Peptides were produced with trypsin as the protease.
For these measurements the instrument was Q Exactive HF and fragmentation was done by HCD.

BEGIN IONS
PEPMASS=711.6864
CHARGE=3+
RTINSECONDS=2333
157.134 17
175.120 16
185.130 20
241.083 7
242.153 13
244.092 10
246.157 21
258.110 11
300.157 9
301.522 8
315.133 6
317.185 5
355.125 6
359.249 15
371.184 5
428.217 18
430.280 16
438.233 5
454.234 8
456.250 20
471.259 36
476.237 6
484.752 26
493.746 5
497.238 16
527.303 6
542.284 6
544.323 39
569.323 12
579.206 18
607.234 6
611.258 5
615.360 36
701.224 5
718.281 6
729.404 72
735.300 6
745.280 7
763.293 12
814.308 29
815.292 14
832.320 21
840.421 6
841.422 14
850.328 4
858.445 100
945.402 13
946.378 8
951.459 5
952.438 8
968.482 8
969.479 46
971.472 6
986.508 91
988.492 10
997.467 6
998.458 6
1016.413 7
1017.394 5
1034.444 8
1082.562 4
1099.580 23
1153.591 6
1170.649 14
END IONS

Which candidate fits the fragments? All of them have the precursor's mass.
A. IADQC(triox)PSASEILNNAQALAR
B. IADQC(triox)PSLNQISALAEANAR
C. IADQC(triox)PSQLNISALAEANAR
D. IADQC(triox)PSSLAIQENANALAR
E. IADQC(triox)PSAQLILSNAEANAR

Answer D: IADQC(triox)PSSLAIQENANALAR.

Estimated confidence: 0.90
Annotated peaks: 157.13 -> a2, 175.12 -> y1, 185.13 -> b2, 242.15 -> int IQ, 244.09 -> int DQ, 246.16 -> y2, 258.11 -> int QE, 300.16 -> b3, 315.13 -> int ADQ, 428.22 -> b4, 430.28 -> y4, 456.25 -> int PSSLA, 484.75 -> y9-18(2+), 527.30 -> y5-17, 544.32 -> y5, 579.21 -> b5, 615.36 -> y6, 729.40 -> y7, 735.30 -> a7, 745.28 -> b7-18, 763.29 -> b7, 832.32 -> b8-18, 841.42 -> y8-17, 850.33 -> b8, 858.45 -> y8, 945.40 -> b9-18, 946.38 -> b9-17, 969.48 -> y9-17, 986.51 -> y9, 1034.44 -> b10, 1082.56 -> y10-17, 1099.58 -> y10, 1153.59 -> y11-17